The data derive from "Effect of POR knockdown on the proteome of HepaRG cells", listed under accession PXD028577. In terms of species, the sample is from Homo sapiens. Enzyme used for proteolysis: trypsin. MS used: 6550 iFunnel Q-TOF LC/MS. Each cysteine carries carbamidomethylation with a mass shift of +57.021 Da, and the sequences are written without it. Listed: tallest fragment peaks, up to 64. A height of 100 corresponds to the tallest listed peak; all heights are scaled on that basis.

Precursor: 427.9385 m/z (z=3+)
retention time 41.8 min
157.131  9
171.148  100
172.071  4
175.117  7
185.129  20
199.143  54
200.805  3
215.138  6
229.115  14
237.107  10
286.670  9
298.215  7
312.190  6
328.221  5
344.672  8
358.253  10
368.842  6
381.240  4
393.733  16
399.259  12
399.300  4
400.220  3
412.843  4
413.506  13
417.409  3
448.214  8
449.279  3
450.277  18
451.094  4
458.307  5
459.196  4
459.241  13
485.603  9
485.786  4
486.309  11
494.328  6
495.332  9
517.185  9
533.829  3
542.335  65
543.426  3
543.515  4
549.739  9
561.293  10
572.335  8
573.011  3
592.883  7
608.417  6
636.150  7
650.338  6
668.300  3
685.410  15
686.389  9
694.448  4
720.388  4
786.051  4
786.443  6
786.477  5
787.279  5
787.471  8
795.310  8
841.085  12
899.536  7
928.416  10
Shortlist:
* VVLALTLLHFR | firm, 99%
Elemental formula: C62H104N16O13; Calculated mass: 1280.7969 Da; Share of listed intensity explained: 56%; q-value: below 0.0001; Source protein: Cytochrome P450 4F11 (CYP4F11, Q9HBI6); Taxon: Homo sapiens; Order not shown by the fragments: H9-F10
Matched peaks: y1 at 175.117 | y3 at 459.241 | y4 at 572.335 | y4²⁺ at 286.670 | y5 at 685.410 | y6 at 786.477 | y6²⁺ at 393.733 | y7 at 899.536 | y7²⁺ at 450.277 | y8²⁺ at 485.786 | y9²⁺ at 542.335 | b2 at 199.143 | y9-NH3²⁺ at 533.829 | a2 at 171.148 | int. LA-CO at 157.131 | int. LA at 185.129 | int. LT at 215.138 | int. LTL at 328.221 | int. LALT at 399.259